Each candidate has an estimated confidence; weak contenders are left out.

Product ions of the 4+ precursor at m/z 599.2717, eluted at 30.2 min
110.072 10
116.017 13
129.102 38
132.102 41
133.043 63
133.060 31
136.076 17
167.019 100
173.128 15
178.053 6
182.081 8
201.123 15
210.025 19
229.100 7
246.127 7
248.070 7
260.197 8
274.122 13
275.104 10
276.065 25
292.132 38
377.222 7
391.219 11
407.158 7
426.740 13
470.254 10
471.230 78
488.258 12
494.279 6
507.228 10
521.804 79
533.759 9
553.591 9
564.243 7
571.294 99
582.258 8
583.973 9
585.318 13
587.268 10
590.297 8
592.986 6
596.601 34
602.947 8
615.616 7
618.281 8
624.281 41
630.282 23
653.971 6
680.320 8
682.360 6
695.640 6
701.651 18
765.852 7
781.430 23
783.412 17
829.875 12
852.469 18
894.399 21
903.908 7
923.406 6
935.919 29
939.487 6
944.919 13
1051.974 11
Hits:
1. ISHRSTVASC[Trioxidation]M[Oxidation]HRQETVDC[Carbamidomethyl]L [moderate]
2. ISHRSTVASC[Trioxidation]MH[Oxidation]RQETVDC[Carbamidomethyl]L [very weak]
The fragments leave the site open.
Source protein: Calcium/calmodulin-dependent protein kinase type II subunit alpha (CAMK2A, Q9UQM7) | Residues: 271-290 | Protein's organism: Homo sapiens | Observed mass: 2393.058 Da
Assigned peaks for the leading candidate:
110.072 10 imm(H)
116.017 13 n/a
129.102 38 n/a
132.102 41 y1
133.043 63 imm(C(cam))
133.060 31 n/a
136.076 17 n/a
167.019 100 n/a
173.128 15 a2
178.053 6 n/a
182.081 8 n/a
201.123 15 b2
210.025 19 n/a
229.100 7 n/a
246.127 7 n/a
248.070 7 n/a
260.197 8 n/a
274.122 13 y2-H2O
275.104 10 n/a
276.065 25 n/a
292.132 38 y2
377.222 7 n/a
391.219 11 b7 2+
407.158 7 y3
426.740 13 b8 2+
470.254 10 b9 2+
471.230 78 n/a
488.258 12 n/a
494.279 6 b4
507.228 10 n/a
521.804 79 n/a
533.759 9 n/a
553.591 9 b14 3+
564.243 7 n/a
571.294 99 n/a
582.258 8 n/a
583.973 9 n/a
585.318 13 n/a
587.268 10 n/a
590.297 8 n/a
592.986 6 n/a
596.601 34 b15 3+
602.947 8 n/a
615.616 7 n/a
618.281 8 n/a
624.281 41 n/a
630.282 23 b16 3+
653.971 6 n/a
680.320 8 n/a
682.360 6 b6
695.640 6 n/a
701.651 18 b18 3+
765.852 7 b13 2+
781.430 23 b7
783.412 17 n/a
829.875 12 b14 2+
852.469 18 b8
894.399 21 b15 2+
903.908 7 n/a
923.406 6 n/a
935.919 29 b16-H2O 2+
939.487 6 b9
944.919 13 b16 2+
1051.974 11 b18 2+

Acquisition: The sample was prepared from Homo sapiens. Digestion enzyme: chymotrypsin. Acquisition details: instrument Q Exactive Plus, fragmentation HCD.